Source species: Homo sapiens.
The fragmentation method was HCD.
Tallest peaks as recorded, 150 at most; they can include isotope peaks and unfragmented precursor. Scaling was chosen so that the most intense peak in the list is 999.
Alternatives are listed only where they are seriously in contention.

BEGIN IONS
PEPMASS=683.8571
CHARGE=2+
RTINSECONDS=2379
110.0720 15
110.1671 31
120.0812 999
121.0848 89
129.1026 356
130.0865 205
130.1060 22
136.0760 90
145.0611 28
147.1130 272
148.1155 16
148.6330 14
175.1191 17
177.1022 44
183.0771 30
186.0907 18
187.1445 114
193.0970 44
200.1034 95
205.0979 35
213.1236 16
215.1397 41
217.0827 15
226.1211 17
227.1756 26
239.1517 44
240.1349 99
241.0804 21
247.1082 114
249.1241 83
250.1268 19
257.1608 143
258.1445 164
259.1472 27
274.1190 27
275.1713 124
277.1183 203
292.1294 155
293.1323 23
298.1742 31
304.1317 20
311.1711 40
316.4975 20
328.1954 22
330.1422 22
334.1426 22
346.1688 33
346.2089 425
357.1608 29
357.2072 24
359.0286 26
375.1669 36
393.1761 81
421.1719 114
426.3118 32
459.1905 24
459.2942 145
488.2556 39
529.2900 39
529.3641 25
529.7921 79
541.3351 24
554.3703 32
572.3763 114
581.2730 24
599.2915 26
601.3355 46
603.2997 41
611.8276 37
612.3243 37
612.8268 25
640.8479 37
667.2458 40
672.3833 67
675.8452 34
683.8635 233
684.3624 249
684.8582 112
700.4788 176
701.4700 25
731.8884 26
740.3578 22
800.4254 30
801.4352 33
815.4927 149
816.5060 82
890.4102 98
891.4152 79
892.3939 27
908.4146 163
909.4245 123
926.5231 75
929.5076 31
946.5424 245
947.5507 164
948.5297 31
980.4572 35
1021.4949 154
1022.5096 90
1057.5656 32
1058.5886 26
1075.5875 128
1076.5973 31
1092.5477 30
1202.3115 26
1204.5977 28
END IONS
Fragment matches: immonium F at 120.0812 | y3 at 346.2089 | y1-H2O at 129.1026 | y1 at 147.1130 | y8 at 946.5424 | y1-NH3 at 130.0865 | int. FE at 277.1183 | y6 at 700.4788 | y2-NH3 at 258.1445 | y8 iso1 at 947.5507 | b8 at 908.4146 | b3 at 292.1294 | b9 at 1021.4949 | y7 at 815.4927 | y4 at 459.2942 | y2-H2O at 257.1608 | y9 at 1075.5875 | y2 at 275.1713 | b8 iso1 at 909.4245 | y5 at 572.3763 | b4 at 421.1719 | b8-H2O at 890.4102 | int. AQ at 200.1034 | immonium F iso1 at 121.0848 | int. FE-CO at 249.1241 | a4 at 393.1761 | b8-H2O iso1 at 891.4152 | int. GF-CO at 177.1022 | b6 at 667.2458 | y9-H2O^2 at 529.2900 | int. MDKL at 488.2556 | y10^2 at 611.8276 | y10^2 iso1 at 612.3243 | int. MDK at 375.1669 | int. GF at 205.0979 | y9-H2O at 1057.5656 | y9 iso1 at 1076.5973 | y8-NH3 at 929.5076 | b10 at 1092.5477 | b2 at 145.0611 | b3-H2O at 274.1190 | y2-NH3 iso1 at 259.1472 | int. LI at 227.1756 | y10^2 iso2 at 612.8268 | b3 iso1 at 293.1323 | y3-H2O at 328.1954 | y1-H2O iso1 at 130.1060 | int. GFE at 334.1426 | int. FE-CO iso1 at 250.1268 | y1 iso1 at 148.1155
Candidates, best first:
#1 SGFEMDKLIAQK - high
Elemental formula: C60H99N15O19S
Intensity explained: 69%
Bond coverage: 10 of 11
From protein: 5'-nucleotidase (NT5E, P21589)